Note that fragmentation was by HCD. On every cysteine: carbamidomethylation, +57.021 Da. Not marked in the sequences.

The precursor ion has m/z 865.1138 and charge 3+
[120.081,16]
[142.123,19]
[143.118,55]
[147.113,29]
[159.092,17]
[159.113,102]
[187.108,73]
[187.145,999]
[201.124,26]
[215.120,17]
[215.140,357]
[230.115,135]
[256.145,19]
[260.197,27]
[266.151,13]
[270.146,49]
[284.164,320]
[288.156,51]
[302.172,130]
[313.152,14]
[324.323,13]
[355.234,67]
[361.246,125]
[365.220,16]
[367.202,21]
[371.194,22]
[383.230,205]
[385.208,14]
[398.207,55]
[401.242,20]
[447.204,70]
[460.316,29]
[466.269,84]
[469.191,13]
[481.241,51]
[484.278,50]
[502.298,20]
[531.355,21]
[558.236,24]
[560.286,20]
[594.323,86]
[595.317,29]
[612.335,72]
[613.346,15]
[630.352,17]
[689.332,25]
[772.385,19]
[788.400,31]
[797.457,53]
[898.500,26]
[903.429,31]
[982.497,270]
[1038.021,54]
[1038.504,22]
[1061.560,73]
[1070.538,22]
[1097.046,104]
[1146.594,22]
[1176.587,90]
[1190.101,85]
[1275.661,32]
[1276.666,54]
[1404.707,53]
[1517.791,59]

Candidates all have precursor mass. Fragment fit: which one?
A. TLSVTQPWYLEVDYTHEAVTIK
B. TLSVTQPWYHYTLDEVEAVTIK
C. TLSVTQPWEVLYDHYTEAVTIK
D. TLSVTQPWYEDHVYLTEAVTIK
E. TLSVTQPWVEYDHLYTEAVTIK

Which one? A, TLSVTQPWYLEVDYTHEAVTIK. Counting the matched b and y ions gives 20 for A, 14 for B, 15 for C, 14 for D and 13 for E.

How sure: very strong
Fragment ions:
ion	m/z
y1	147.113
W immonium	159.092
int SV-CO	159.113
int SV	187.108
a2	187.145
int LS	201.124
b2	215.140
int TQ	230.115
y2	260.197
int SVT-H2O	270.146
b3-H2O	284.164
int SVT	288.156
b3	302.172
y3	361.246
b4-H2O	383.230
b4	401.242
int PWY	447.204
y4	460.316
b5-H2O	484.278
y5	531.355
int PWYL	560.286
b6-H2O	612.335
b6	630.352
int PWYLE	689.332
int PWYLEV	788.400
y7	797.457
y8	898.500
y16 2+	982.497
y17-NH3 2+	1038.021
y9	1061.560
y18 2+	1097.046
y19 2+	1146.594
y10	1176.587
y20 2+	1190.101
y11	1275.661
y12	1404.707
y13	1517.791